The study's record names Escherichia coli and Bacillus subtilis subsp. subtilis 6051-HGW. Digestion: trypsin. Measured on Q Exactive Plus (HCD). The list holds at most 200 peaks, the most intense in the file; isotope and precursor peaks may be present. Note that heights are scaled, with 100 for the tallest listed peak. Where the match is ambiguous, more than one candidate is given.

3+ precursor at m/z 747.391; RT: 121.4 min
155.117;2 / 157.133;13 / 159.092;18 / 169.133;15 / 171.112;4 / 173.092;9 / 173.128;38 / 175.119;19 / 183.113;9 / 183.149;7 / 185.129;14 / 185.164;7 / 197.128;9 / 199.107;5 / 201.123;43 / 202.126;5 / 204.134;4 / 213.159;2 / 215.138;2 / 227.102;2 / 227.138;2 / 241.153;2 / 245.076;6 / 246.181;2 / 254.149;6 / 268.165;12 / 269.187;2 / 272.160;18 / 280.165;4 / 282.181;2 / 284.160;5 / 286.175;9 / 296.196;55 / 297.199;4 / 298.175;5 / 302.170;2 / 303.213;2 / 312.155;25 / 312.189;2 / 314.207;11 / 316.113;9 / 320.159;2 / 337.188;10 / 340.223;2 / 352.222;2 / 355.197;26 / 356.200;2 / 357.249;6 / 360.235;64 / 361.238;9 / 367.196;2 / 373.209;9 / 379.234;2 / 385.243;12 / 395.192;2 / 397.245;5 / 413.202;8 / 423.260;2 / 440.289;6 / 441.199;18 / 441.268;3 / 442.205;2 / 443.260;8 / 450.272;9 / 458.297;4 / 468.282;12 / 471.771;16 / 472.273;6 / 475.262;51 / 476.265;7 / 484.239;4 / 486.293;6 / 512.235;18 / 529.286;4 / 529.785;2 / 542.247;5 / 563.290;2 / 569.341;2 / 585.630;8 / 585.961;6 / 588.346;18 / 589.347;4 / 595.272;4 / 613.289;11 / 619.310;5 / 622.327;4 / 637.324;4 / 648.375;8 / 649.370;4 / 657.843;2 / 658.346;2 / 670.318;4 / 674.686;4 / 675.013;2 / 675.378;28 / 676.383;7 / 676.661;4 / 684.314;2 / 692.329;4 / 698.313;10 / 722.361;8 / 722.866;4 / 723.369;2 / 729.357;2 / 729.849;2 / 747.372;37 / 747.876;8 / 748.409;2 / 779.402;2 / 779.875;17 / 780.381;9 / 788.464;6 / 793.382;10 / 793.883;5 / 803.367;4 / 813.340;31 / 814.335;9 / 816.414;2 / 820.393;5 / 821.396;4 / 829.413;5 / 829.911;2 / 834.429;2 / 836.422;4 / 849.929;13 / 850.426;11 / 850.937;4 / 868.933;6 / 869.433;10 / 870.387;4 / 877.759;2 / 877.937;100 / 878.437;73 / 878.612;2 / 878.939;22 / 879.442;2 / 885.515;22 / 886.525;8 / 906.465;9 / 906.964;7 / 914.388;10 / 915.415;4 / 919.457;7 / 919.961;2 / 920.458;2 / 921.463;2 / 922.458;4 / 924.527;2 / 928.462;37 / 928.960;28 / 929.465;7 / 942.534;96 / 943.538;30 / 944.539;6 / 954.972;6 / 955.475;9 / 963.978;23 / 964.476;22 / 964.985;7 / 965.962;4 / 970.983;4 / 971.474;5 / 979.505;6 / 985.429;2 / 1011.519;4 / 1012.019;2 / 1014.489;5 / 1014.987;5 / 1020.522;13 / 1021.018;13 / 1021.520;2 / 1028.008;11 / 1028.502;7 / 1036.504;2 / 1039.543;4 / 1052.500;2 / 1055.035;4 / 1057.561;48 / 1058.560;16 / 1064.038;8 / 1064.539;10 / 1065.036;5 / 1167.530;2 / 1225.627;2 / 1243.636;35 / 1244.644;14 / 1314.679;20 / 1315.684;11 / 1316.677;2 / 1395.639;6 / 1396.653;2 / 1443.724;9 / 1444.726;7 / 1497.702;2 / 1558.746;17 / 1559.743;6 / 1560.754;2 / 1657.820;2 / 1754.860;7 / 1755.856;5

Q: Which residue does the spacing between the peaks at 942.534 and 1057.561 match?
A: Difference 115.027, in line with aspartate (D) (residue mass 115.027).

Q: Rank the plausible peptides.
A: LSLATPVDEAWDGPLSLN[+0.9840]GKR
Confidence: 0.99

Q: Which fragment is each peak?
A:
mz,ion
157.133,LA-CO internal
159.092,immonium W
169.133,PV-CO internal
171.112,TP-CO internal
173.092,AT internal
173.128,a2
175.119,y1
183.113,b2-H2O
185.129,LA internal
197.128,PV internal
199.107,TP internal
201.123,b2
202.126,b2 isotope
245.076,DE internal
254.149,SLA-H2O internal
268.165,GPL internal
272.160,SLA internal
280.165,TPV-H2O internal
286.175,LAT internal
296.196,b3-H2O
297.199,b3-H2O isotope
298.175,TPV internal
303.213,y2
312.155,PVD internal
314.207,b3
316.113,DEA internal
355.197,GPLS internal
356.200,GPLS internal isotope
357.249,a4
360.235,y3
361.238,y3 isotope
373.209,SLAT internal
385.243,b4
413.202,TPVD internal
441.199,PVDE internal
442.205,PVDE internal isotope
443.260,y8++
458.297,a5
468.282,b5-H2O
471.771,y9++
472.273,y9++ isotope
475.262,y4
476.265,y4 isotope
486.293,b5
512.235,PVDEA internal
529.286,y10++
529.785,y10++ isotope
588.346,y5
589.347,y5 isotope
622.327,y11++
657.843,y12++
658.346,y6-NH3
675.378,y6
676.383,y6 isotope
698.313,PVDEAW internal
722.361,y13++
722.866,y13++ isotope
723.369,y13++ 2nd isotope
779.875,y14++
780.381,y14++ isotope
788.464,y7
829.413,y15++
829.911,y15++ isotope
868.933,y16-H2O++
869.433,y16-NH3++
877.937,y16++
878.437,y16++ isotope
878.939,y16++ 2nd isotope
879.442,y16++ 3rd isotope
885.515,y8
886.525,y8 isotope
919.457,y17-H2O++
919.961,y17-H2O++ isotope
920.458,y17-H2O++ 2nd isotope
924.527,y9-H2O
928.462,y17++
928.960,y17++ isotope
929.465,y17++ 2nd isotope
942.534,y9
943.538,y9 isotope
944.539,y9 2nd isotope
954.972,y18-H2O++
955.475,y18-NH3++
963.978,y18++
964.476,y18++ isotope
964.985,y18++ 2nd isotope
979.505,b10-H2O
1011.519,y19-H2O++
1012.019,y19-H2O++ isotope
1020.522,y19++
1021.018,y19++ isotope
1021.520,y19++ 2nd isotope
1039.543,y10-H2O
1055.035,y20-H2O++
1057.561,y10
1058.560,y10 isotope
1064.038,y20++
1064.539,y20++ isotope
1065.036,y20++ 2nd isotope
1225.627,y11-H2O
1243.636,y11
1244.644,y11 isotope
1314.679,y12
1315.684,y12 isotope
1316.677,y12 2nd isotope
1443.724,y13
1444.726,y13 isotope
1558.746,y14
1559.743,y14 isotope
1560.754,y14 2nd isotope
1657.820,y15
1754.860,y16
1755.856,y16 isotope

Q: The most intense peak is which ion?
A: The ion observed at m/z 877.937 is y16++. It represents the last 16 residues (PVDEAWDGPLSLNGKR), charge 2+.